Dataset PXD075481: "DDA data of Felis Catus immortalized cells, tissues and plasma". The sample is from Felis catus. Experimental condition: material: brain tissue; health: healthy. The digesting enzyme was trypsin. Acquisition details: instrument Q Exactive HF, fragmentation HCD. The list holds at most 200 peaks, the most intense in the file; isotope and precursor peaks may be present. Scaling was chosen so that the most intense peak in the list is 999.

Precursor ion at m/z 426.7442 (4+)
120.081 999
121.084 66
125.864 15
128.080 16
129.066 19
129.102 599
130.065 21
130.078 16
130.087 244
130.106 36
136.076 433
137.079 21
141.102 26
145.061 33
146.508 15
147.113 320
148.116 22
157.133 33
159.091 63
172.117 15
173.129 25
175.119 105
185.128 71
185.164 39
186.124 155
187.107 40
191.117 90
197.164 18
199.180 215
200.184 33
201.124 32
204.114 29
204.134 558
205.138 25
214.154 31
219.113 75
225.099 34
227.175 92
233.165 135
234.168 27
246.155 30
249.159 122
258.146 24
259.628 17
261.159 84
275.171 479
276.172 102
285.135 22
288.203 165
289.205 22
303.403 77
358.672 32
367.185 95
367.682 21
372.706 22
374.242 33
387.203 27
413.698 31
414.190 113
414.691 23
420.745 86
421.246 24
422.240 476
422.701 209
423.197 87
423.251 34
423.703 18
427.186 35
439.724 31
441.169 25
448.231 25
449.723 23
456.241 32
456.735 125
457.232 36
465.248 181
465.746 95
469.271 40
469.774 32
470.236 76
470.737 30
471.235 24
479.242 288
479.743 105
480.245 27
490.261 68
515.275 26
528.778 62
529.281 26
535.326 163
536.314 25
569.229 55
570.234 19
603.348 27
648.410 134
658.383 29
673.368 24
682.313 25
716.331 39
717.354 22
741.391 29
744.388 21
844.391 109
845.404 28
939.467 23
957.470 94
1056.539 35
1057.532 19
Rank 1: FKSHTDQLVLIFAGK
Confidence in the match: 99%
Not ruled out: none found
Modifications: none
Precursor error: +4.1 ppm
Backbone bonds with an ion: 9 of 14
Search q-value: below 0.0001
Protein's organism: Felis catus
Precursor neutral mass: 1702.948 Da
Residues whose order the peaks leave open: F1-D6
Fragment annotation: 120.081 -> immonium F, 129.102 -> y1-H2O, 204.134 -> y2, 275.171 -> y3, 422.240 -> y4, 147.113 -> y1, 479.242 -> b8++, 130.087 -> y1-NH3, 199.180 -> int(LI-CO), 422.701 -> b7++, 535.326 -> y5, 186.124 -> y2-H2O, 233.165 -> int(IF-CO), 648.410 -> y6, 414.190 -> b7-NH3++, 844.391 -> b7, 479.743 -> b8++ iso1, 276.172 -> y3 iso1, 957.470 -> b8, 227.175 -> int(LI), 191.117 -> int(FA-CO), 261.159 -> int(IF), 470.236 -> b8-H2O++, 219.113 -> int(FA), 121.084 -> immonium F iso1, 528.778 -> b9++, 187.107 -> y2-NH3, 716.331 -> b6, 1056.539 -> b9, 225.099 -> int(SH), 200.184 -> int(LI-CO) iso1, 374.242 -> y7++, 358.672 -> b6++, 413.698 -> b7-H2O++, 470.737 -> b8-H2O++ iso1, 480.245 -> b8++ iso2, 234.168 -> int(IF-CO) iso1, 529.281 -> b9++ iso1, 205.138 -> y2 iso1, 258.146 -> y3-NH3, 471.235 -> b8-H2O++ iso2, 414.691 -> b7-NH3++ iso1, 939.467 -> b8-H2O, 148.116 -> y1 iso1, 129.066 -> int(AG), 130.078 -> b2-NH3++